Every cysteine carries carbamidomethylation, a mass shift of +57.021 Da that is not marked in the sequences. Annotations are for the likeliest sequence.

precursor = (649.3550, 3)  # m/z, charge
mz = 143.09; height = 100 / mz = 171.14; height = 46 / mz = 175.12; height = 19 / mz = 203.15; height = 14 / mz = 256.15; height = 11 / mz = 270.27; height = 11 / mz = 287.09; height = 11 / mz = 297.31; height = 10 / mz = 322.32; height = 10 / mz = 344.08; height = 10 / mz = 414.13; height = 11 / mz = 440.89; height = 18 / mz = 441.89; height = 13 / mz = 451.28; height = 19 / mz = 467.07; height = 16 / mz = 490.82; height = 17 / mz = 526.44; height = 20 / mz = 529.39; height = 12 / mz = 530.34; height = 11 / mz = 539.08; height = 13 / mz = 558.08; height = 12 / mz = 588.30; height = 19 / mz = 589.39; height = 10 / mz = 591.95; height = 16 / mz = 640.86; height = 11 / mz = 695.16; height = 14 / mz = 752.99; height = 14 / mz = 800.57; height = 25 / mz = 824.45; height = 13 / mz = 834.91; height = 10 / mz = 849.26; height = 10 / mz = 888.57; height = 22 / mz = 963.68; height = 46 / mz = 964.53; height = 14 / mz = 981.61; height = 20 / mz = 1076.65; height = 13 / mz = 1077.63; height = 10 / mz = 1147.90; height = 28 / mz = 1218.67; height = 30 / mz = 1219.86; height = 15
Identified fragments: 175.12 y1; 451.28 y3; 588.30 y4; 800.57 y6; 963.68 y7; 1076.65 y8; 1218.67 y10; 695.16 y12(2+); 888.57 y17(2+); 171.14 b2; 270.27 y2-H2O; 143.09 a2; 964.53 y7+i; 1077.63 y8+i; 1219.86 y10+i
Candidate: AVSGAGDAVAALYLVHYLR - 99%
PTMs: none | Molecular formula: C89H140N24O25 | Monoisotopic mass: 1945.0421 Da | Error: +0.5 ppm | Measured neutral mass: 1945.043 Da

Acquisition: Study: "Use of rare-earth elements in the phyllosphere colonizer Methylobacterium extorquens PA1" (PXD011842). The sample is from Methylorubrum extorquens PA1. Experimental condition: strain: PA1; material: bacterial cells. The protease here was trypsin. For these measurements the instrument was Orbitrap Fusion and fragmentation was done by HCD. Fragment tolerance: 0.5 m/z.